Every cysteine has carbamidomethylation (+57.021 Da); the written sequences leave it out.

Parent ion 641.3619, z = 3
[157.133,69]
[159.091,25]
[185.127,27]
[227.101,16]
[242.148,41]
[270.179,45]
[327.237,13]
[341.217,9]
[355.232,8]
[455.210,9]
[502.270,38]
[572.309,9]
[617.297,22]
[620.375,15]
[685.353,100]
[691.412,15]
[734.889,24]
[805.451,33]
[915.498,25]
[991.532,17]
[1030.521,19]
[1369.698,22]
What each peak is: y5+ = 502.270 | y6+ = 617.297 | y9+ = 915.498 | y10+ = 1030.521 | y11++ = 572.309 | y13+ = 1369.698 | y13++ = 685.353 | y14++ = 734.889 | b2+ = 185.127 | b3+ = 242.148 | b4+ = 355.232 | a2+ = 157.133 | a4+ = 327.237 | internal PE = 227.101 | internal GLV = 270.179 | internal PELN[+0.9840] = 455.210
Interpretation: AIGLVVPELN[+0.9840]GKLDGAAQR
Conf.: confident, 99%
Elemental formula: C84H144N24O27
Precursor error: +0.3 ppm
Explained intensity: 81%
Bonds covered: 10 of 18
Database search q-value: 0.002
Observed mass: 1921.064 Da
Order taken from the database: A1-I2, P7-E8, G11-L13, G15-R19

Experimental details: Enzyme: trypsin. The mass spectrometer was Q Exactive.